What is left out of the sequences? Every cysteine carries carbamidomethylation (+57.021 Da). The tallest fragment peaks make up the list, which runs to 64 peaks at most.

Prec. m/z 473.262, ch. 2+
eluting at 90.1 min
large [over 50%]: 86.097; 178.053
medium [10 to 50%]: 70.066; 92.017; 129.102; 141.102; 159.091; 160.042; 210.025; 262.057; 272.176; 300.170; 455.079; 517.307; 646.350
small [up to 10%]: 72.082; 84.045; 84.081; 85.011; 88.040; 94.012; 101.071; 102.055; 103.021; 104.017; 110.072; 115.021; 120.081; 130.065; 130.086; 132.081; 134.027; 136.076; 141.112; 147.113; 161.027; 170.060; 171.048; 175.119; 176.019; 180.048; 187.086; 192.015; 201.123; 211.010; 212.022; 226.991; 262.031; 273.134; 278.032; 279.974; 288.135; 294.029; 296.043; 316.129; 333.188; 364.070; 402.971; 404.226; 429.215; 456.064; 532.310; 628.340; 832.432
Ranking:
1. IWEIATGR, 99%
Modified residues: none
Molecular formula: C43H68N12O12
Theoretical neutral mass: 944.5080 Da
Matched intensity: 28%
Protein's organism: Drosophila melanogaster
Neutral mass: 944.509 Da
Marked peaks: imm. E-H2O (84.045); imm. L/I (86.097); imm. E (102.055); imm. W (159.091); y1 (175.119); a2 (272.176); b2 (300.170); y3 (333.188); y4 (404.226); b3 (429.215); y5 (517.307); y6-H2O (628.340); y6 (646.350); y7 (832.432)

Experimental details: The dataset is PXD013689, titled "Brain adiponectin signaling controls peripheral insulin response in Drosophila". Sample from Drosophila melanogaster. Experimental condition: material: whole larvae lysate; extract: anti-Myc immunoprecipitation. Digest: trypsin. Instrument: Q Exactive.